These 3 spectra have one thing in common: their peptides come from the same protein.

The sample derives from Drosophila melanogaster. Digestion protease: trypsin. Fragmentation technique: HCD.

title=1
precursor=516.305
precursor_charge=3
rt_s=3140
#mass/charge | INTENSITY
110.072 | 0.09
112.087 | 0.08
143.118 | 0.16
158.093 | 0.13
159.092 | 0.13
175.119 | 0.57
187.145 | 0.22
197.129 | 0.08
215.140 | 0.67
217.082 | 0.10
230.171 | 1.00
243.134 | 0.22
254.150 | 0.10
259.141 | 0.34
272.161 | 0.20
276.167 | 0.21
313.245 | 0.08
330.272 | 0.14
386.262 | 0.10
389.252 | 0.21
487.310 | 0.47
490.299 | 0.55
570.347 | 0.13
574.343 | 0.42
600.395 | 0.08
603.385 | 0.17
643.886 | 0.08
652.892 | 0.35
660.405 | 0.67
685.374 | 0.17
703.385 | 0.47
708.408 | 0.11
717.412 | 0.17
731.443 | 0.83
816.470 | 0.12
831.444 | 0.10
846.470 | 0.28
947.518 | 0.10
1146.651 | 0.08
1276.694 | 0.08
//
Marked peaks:
  175.119 y1
  276.167 y2
  389.252 y3
  490.299 y4
  603.385 y5
  660.405 y6
  731.443 y7
  846.470 y8
  947.518 y9
  652.892 y10(2+)
  717.412 y11(2+)
  243.134 b2
  600.395 b3
  816.470 b5
  158.093 y1-17
  259.141 y2-17
  643.886 y10-18(2+)
  708.408 y11-18(2+)
  215.140 a2
  217.082 internal TD
  254.150 internal GLT-18
  272.161 internal GLT
  487.310 internal EK(+229.16)
  574.343 internal K(+229.16)TD
  703.385 internal EK(+229.16)TD
  112.087 imm(R-17)
  230.171 tag ion
Likeliest peptide: IEK(+229.16)TDAGLTITR
Conf.: 0.99
Runners-up: nothing close

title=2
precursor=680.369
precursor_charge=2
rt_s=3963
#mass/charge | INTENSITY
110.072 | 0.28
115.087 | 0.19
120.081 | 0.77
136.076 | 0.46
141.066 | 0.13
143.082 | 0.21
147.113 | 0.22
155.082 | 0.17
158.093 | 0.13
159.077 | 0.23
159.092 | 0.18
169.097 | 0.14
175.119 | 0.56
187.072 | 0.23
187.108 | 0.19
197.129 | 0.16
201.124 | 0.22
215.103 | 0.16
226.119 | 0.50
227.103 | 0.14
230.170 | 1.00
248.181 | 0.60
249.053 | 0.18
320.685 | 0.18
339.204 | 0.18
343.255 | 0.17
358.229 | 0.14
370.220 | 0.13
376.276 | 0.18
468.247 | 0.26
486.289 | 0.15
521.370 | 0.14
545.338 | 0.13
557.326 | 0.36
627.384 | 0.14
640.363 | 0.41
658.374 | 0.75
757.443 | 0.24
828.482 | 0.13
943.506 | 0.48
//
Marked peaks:
  358.229 b1
  486.289 b3
  557.326 b4
  658.374 b5
  757.443 b6
  828.482 b7
  943.506 b8
  640.363 b5-18
  230.170 tag ion
Likeliest peptide: (+229.16)-QAGATVADVDAL
Conf.: 0.99
Runners-up: nothing close

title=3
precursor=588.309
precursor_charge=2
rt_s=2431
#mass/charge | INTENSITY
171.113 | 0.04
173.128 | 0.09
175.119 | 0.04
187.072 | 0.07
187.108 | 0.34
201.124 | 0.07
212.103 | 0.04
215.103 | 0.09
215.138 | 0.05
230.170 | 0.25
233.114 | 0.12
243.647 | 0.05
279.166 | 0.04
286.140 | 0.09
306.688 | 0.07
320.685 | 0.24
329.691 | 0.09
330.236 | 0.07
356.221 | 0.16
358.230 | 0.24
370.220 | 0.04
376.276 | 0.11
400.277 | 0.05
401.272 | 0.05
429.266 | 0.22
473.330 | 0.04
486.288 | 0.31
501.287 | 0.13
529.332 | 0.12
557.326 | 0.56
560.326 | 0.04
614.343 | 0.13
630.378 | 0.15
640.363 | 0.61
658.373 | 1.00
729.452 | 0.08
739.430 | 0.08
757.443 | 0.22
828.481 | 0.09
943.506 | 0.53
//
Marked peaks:
  233.114 y2
  358.230 b1
  429.266 b2
  486.288 b3
  557.326 b4
  658.373 b5
  757.443 b6
  828.481 b7
  943.506 b8
  215.103 y2-18
  640.363 b5-18
  739.430 b6-18
  330.236 a1
  401.272 a2
  529.332 a4
  630.378 a5
  729.452 a6
  171.113 internal VA
  173.128 internal TV-28
  187.072 internal AD
  201.124 internal TV
  286.140 internal VAD
  230.170 tag ion
Likeliest peptide: (+229.16)-QAGATVADVD
Conf.: 0.99
Runners-up: nothing close

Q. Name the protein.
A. Electron transfer flavoprotein subunit beta (Etfb, Q8MR58).

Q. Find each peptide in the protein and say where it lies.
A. IEKTDAGLTITR (152-163), QAGATVADVD (233-242), QAGATVADVDAL (233-244).

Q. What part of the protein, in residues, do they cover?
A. Residue count: 24 covered of 254 total (9%).